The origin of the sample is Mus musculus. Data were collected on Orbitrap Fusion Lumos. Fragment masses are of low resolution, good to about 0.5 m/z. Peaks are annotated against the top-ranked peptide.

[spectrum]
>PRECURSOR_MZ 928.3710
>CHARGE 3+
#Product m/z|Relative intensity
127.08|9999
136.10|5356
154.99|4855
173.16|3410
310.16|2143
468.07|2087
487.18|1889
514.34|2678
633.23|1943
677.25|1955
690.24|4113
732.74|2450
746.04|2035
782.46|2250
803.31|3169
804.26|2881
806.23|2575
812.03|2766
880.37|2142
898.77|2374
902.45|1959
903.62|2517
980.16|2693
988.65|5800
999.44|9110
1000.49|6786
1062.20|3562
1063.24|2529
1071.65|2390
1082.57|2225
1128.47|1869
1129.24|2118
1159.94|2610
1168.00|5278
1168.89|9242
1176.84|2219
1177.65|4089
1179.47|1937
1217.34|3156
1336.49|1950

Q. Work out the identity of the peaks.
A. a2 127.08, b2 154.99, y7 633.23, y8 690.24, y15-H3PO4++ 732.74, y9 803.31, y21+++ 806.23, y10 902.45, y11 999.44, y11 isotope 1000.49, y12-H3PO4 1082.57, y21-H3PO4++ 1159.94, y13-H3PO4 1179.47, y22-H3PO4++ 1217.34

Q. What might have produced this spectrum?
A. GPPDFS[Phospho]S[Phospho]DEEREPT[Phospho]PVLGSGASVGR (0.99)